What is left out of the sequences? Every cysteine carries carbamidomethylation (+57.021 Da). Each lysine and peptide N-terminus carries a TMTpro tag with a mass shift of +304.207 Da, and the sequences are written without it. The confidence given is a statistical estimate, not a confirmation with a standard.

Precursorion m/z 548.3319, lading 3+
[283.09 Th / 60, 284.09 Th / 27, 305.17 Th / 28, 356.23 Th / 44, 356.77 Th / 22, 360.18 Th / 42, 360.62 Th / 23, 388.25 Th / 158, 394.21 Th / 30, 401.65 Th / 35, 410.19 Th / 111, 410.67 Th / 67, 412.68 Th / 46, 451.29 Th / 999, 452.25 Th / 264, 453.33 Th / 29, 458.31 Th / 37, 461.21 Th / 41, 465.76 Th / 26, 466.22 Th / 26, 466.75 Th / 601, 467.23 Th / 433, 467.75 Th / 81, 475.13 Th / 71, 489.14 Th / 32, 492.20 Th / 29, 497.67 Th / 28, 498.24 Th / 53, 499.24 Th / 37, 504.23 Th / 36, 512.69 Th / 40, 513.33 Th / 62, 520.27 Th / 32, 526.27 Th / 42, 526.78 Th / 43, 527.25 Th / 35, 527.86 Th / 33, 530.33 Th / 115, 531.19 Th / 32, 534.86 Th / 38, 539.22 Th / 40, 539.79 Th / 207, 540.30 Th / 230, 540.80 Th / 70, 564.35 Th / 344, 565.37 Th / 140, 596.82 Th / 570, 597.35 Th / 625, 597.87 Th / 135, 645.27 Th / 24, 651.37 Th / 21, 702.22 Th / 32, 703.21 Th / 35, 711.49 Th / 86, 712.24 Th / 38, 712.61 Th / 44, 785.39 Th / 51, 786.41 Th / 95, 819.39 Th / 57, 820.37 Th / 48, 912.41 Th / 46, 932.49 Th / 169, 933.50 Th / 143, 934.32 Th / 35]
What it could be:
* AQWELFLK (prob. 0.99)
Error: -0.1 ppm | Backbone bonds with an ion: 5 of 7 | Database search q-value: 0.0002 | Protein: Glucose-fructose oxidoreductase (KY5_2896c, A0A291Q903) | Organism: Streptomyces formicae | Precursor neutral mass: 1641.974 Da
Peak identities:
[283.09 Th / 60 "unknown", 284.09 Th / 27 "unknown", 305.17 Th / 28 "unknown", 356.23 Th / 44 "unknown", 356.77 Th / 22 "unknown", 360.18 Th / 42 "unknown", 360.62 Th / 23 "unknown", 388.25 Th / 158 "unknown", 394.21 Th / 30 "unknown", 401.65 Th / 35 "unknown", 410.19 Th / 111 "b4++", 410.67 Th / 67 "unknown", 412.68 Th / 46 "unknown", 451.29 Th / 999 "y1", 452.25 Th / 264 "y1 iso1", 453.33 Th / 29 "unknown", 458.31 Th / 37 "unknown", 461.21 Th / 41 "unknown", 465.76 Th / 26 "unknown", 466.22 Th / 26 "unknown", 466.75 Th / 601 "b5++", 467.23 Th / 433 "unknown", 467.75 Th / 81 "unknown", 475.13 Th / 71 "unknown", 489.14 Th / 32 "unknown", 492.20 Th / 29 "unknown", 497.67 Th / 28 "unknown", 498.24 Th / 53 "unknown", 499.24 Th / 37 "unknown", 504.23 Th / 36 "b2", 512.69 Th / 40 "unknown", 513.33 Th / 62 "unknown", 520.27 Th / 32 "unknown", 526.27 Th / 42 "unknown", 526.78 Th / 43 "unknown", 527.25 Th / 35 "unknown", 527.86 Th / 33 "unknown", 530.33 Th / 115 "unknown", 531.19 Th / 32 "unknown", 534.86 Th / 38 "unknown", 539.22 Th / 40 "unknown", 539.79 Th / 207 "unknown", 540.30 Th / 230 "b6++", 540.80 Th / 70 "unknown", 564.35 Th / 344 "y2", 565.37 Th / 140 "y2 iso1", 596.82 Th / 570 "b7++", 597.35 Th / 625 "unknown", 597.87 Th / 135 "unknown", 645.27 Th / 24 "unknown", 651.37 Th / 21 "unknown", 702.22 Th / 32 "unknown", 703.21 Th / 35 "unknown", 711.49 Th / 86 "y3", 712.24 Th / 38 "unknown", 712.61 Th / 44 "unknown", 785.39 Th / 51 "unknown", 786.41 Th / 95 "unknown", 819.39 Th / 57 "b4", 820.37 Th / 48 "unknown", 912.41 Th / 46 "unknown", 932.49 Th / 169 "b5", 933.50 Th / 143 "unknown", 934.32 Th / 35 "unknown"]

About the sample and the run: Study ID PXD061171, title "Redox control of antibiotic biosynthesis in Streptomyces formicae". Species: Streptomyces formicae. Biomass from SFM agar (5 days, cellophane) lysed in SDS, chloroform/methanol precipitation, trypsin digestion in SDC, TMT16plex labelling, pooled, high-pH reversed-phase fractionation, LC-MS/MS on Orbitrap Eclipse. Conditions of this sample: material: whole-cell biomass; medium: SFM agar; time: 5 days growth. The peptides result from digestion with trypsin. Instrument = Orbitrap Eclipse; fragmentation = CID. Fragment m/z values are accurate only to about 0.5.